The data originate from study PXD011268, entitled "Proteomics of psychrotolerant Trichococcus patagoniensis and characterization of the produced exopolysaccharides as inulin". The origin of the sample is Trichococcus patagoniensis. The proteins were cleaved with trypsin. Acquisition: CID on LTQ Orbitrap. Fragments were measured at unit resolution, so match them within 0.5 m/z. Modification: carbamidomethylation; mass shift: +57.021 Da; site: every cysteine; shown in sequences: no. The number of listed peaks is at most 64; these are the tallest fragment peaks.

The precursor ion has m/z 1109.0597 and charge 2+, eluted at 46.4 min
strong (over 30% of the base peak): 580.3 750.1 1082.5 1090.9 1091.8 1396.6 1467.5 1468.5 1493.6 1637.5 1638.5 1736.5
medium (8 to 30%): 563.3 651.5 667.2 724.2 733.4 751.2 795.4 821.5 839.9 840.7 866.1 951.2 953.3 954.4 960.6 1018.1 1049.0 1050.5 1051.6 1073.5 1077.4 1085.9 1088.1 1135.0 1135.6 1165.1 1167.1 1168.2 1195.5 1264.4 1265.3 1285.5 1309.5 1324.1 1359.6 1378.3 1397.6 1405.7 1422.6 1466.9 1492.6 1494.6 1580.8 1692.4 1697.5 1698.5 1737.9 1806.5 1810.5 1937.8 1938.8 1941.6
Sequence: AHASNVGIASNLESAAGFLMEK 0.99
Chemical formula: C95H153N27O32S | Monoisotopic mass: 2216.0896 Da | Error: +6.9 ppm | Intensity explained: 66% | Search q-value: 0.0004 | From protein: Phosphoglycerate kinase (pgk, A0A2T5IN96) | Residues: 157-178 | Protein's organism: Trichococcus patagoniensis | Observed mass: 2216.105 Da | Order not fixed by the main ion series: H2-A3, S4-N5, L19-M20, E21-K22
Marked peaks:
563.3 → b6-NH3
580.3 → b6
667.2 → y5
724.2 → y6
750.1 → b8
751.2 → b8 isotope
795.4 → y7
866.1 → y8
953.3 → y9
954.4 → y9 isotope
1073.5 → y21++
1082.5 → y10
1135.6 → b12
1195.5 → y11
1264.4 → b13
1265.3 → b13 isotope
1309.5 → y12
1396.6 → y13
1397.6 → y13 isotope
1422.6 → b15
1467.5 → y14
1468.5 → y14 isotope
1493.6 → b16
1494.6 → b16 isotope
1580.8 → y15
1637.5 → y16
1638.5 → y16 isotope
1697.5 → b18
1698.5 → b18 isotope
1736.5 → y17
1937.8 → y19
1938.8 → y19 isotope
1941.6 → b20